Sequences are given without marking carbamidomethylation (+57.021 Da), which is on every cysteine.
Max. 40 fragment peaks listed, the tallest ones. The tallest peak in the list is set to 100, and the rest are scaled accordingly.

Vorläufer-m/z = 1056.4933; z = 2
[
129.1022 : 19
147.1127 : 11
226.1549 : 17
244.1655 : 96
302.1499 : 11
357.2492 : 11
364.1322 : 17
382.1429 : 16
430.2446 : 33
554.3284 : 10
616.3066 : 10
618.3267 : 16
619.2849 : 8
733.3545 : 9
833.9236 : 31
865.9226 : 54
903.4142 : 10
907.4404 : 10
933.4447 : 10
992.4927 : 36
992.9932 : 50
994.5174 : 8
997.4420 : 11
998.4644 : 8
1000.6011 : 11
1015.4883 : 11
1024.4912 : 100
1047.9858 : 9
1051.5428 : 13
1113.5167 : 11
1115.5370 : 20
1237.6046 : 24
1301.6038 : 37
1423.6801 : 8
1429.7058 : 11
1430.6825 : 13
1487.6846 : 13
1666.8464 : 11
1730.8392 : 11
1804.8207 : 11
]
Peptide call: FSM[+15.9949]PGFKGEGPEVDM[+15.9949]NLPK
Confidence: 99%
Monoisotopic mass: 2110.9704 Da | Mass error: +0.8 ppm | Backbone bonds with an ion: 9 of 18 | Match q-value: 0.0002 | Protein: Neuroblast differentiation-associated protein AHNAK (AHNAK, Q09666) | Location: 1518-1536 | Stretches of unproven order: F1-M3, P4-F6, G8-E9, G10-V13, M15-N16
Fragment ions:
1024.4912: prec-CH4SO^2
244.1655: y2
865.9226: y16^2
1301.6038: y12
430.2446: int. PGFK
833.9236: y16-CH4SO^2
1237.6046: y12-CH4SO
1115.5370: y10
129.1022: y1-H2O
226.1549: y2-H2O
364.1322: b3-H2O
618.3267: y5
382.1429: b3
1051.5428: y10-CH4SO
302.1499: int. PGF
997.4420: b9
1730.8392: y16
1666.8464: y16-CH4SO
147.1127: y1
1429.7058: y13
357.2492: y3
1804.8207: b17-CH4SO
616.3066: int. PGFKGE
933.4447: b9-CH4SO
554.3284: y5-CH4SO
1047.9858: prec-NH3^2
733.3545: y6
619.2849: b6-CH4SO
994.5174: y9-CH4SO

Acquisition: Derived from Homo sapiens. Conditions of this sample: material: right atrium biopsy; clinical group: mitral valve regurgitation; fraction: 1. Digestion was done with trypsin. Spectra were acquired by HCD fragmentation; the instrument was Q Exactive.